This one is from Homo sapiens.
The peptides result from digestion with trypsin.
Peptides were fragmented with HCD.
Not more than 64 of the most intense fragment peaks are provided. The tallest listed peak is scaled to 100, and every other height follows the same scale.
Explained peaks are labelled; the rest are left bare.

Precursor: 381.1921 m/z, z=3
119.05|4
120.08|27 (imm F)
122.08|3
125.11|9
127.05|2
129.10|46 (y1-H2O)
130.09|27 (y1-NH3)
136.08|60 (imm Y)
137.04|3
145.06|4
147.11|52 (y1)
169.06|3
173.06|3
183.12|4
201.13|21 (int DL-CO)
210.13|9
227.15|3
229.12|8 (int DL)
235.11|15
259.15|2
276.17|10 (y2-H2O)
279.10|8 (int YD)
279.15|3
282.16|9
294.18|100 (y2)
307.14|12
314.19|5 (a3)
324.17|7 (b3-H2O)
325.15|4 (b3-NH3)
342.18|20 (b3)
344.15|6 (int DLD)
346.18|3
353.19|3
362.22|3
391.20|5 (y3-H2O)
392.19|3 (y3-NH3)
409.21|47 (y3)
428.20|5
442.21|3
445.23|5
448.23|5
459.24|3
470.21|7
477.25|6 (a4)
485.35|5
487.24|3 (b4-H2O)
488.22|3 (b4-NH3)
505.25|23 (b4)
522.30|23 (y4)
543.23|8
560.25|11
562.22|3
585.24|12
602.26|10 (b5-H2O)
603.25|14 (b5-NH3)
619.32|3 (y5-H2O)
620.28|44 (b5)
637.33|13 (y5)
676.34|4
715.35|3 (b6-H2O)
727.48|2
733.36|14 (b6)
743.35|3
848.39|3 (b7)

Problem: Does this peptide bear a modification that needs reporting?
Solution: Yes, as follows: acetylation on the N-terminus.

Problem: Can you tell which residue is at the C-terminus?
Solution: K = lysine.

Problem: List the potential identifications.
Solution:
  [Acetyl]-NGKYDLDFK: almost certain, 99%

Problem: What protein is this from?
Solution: Beta-enolase (ENO3, P13929), residues 254 to 262.